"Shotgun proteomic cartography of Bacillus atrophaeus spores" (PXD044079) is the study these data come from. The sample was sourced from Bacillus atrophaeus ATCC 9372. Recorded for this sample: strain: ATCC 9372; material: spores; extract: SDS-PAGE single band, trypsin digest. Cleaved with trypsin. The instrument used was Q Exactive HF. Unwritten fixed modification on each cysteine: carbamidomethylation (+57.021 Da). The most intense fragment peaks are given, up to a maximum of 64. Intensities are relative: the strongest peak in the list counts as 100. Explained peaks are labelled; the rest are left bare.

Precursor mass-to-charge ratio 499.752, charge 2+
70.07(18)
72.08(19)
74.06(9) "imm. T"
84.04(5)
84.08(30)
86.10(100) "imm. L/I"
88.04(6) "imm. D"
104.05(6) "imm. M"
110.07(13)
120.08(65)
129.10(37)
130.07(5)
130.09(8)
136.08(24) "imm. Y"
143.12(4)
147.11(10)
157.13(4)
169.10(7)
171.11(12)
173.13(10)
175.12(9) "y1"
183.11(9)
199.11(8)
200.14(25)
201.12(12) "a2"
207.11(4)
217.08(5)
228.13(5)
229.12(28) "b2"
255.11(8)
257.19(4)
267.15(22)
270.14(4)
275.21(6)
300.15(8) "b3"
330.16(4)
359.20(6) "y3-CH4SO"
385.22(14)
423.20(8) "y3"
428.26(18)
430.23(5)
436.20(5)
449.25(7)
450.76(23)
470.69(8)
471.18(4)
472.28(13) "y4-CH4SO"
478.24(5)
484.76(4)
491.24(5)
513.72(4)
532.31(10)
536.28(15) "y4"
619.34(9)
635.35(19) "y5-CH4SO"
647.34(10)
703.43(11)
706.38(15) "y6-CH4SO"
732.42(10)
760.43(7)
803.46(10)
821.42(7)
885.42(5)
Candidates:
  IDAYITM[Oxidation]R: almost certain
Mods: oxidation on M7
Calculated mass: 997.4903 Da
Share of listed intensity explained: 34%
Bond coverage: 5 of 7
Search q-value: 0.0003
Protein: inositol-phosphate phosphatase (BATR1942_05110, A0ABM5LVY5)
Protein's organism: Bacillus atrophaeus
Observed mass: 997.489 Da